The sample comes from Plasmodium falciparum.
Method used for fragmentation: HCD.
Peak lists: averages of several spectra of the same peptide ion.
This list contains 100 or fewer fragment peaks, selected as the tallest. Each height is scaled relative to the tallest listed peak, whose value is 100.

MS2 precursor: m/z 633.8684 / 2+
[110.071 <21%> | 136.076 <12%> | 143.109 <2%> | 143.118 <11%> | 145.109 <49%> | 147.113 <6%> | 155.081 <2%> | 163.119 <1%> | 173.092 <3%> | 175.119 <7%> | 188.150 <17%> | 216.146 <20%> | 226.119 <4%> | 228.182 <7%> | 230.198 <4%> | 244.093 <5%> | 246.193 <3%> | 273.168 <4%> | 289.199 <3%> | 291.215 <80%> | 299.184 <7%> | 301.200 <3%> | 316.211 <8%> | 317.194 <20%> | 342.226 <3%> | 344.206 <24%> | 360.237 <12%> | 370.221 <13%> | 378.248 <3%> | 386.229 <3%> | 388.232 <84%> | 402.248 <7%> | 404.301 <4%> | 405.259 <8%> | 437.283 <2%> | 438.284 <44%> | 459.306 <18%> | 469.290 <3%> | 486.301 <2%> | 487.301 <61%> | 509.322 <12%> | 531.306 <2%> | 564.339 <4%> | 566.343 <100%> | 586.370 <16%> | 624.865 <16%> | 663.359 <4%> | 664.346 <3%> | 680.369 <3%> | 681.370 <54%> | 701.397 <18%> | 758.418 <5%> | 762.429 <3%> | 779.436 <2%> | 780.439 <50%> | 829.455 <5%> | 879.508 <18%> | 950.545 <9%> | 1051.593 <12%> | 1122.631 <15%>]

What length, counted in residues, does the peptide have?
Residues: 10.

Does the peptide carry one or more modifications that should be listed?
Yes, list an iTRAQ 4-plex tag on the N-terminus and an iTRAQ 4-plex tag on K10.

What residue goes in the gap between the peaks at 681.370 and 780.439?
For a gap of 99.069, the match is valine (V), with residue mass 99.068.

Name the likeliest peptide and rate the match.
(+144.10)-ATAVVDGAFK(+144.10)
Estimated probability: 99%

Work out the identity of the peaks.
145.109 = tag ion, 155.081 = internal TA-H2O, 173.092 = internal TA, 188.150 = a1, 216.146 = b1, 244.093 = internal DGA, 289.199 = a2, 291.215 = y1, 299.184 = b2-H2O, 317.194 = b2, 360.237 = a3, 370.221 = b3-H2O, 388.232 = b3, 438.284 = y2, 459.306 = a4, 469.290 = b4-H2O, 487.301 = b4, 509.322 = y3, 566.343 = y4, 586.370 = b5, 624.865 = precursor-H2O++, 663.359 = y5-H2O, 664.346 = y5-NH3, 681.370 = y5, 701.397 = b6, 758.418 = b7, 762.429 = y6-H2O, 780.439 = y6, 829.455 = b8, 879.508 = y7, 950.545 = y8, 1051.593 = y9

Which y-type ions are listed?
y1, y2, y3, y4, y5, y6, y7, y8 and y9.

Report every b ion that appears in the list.
b1, b2, b3, b4, b5, b6, b7 and b8.

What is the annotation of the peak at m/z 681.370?
The peak at m/z 681.370 is assigned to y5, which represents the last 5 residues (DGAFK), charge 1+.